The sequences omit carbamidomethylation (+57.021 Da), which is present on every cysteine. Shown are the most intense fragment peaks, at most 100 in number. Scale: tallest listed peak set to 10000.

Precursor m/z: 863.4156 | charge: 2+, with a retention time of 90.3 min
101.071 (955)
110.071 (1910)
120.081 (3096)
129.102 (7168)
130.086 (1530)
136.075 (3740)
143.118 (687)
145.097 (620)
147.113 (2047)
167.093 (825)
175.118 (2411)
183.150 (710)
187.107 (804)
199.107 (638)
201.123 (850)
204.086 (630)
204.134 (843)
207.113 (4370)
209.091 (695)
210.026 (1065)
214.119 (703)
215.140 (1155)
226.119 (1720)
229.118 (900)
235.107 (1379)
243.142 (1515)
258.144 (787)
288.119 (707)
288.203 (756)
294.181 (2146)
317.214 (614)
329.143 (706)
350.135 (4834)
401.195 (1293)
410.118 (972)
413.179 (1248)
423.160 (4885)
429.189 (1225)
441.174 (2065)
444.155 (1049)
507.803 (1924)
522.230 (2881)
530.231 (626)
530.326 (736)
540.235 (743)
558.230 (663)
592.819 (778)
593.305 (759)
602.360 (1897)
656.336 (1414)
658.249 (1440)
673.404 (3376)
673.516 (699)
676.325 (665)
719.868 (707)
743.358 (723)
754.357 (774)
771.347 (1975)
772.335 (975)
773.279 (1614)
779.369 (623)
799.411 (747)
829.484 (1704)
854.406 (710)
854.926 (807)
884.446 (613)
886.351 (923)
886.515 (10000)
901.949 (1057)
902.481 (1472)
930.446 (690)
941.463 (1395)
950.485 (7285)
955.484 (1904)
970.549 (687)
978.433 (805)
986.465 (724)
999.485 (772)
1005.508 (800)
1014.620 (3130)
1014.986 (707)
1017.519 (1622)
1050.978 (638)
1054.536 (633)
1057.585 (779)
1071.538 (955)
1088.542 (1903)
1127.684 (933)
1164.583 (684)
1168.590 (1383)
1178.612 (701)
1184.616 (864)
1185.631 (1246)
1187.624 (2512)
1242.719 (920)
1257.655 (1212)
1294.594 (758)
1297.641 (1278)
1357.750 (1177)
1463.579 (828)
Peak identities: 147.11: y1 +K, 294.18: y2 +F, 656.34: y5 +TNF, 884.45: y7 +LD, 955.48: y8 +A, 1168.59: y10 +NV, 1297.64: y11 +E, 235.11: b2 +AY, 429.19: b4 +GH, 558.23: b5 +E, 771.35: b7 +NV, 129.10: y1-H2O, 130.09: y1-NH3, 413.18: b8-NH3^2+, 207.11: a2, 401.20: a4, 530.23: a5, 854.41: prec-H2O^2+, 110.07: imm. H, 120.08: imm. F, 136.08: imm. Y
Call: AYGHENVALDTNFFK
Conf.: 0.99
Modified residues: none
Calculated monoisotopic mass: 1724.8158 Da
Error: +0.5 ppm
Matched intensity: 28%
Bond coverage: 8 of 14
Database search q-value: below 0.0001
Source protein: EF-hand domain-containing protein (DPMN_065613, A0A9D3YSH6)
Protein positions: 125-139
Measured neutral mass: 1724.817 Da

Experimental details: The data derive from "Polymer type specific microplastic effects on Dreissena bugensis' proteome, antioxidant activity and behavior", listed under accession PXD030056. The biological source of the sample is Dreissena rostriformis bugensis. Digested with trypsin. Instrument used: Q Exactive HF-X.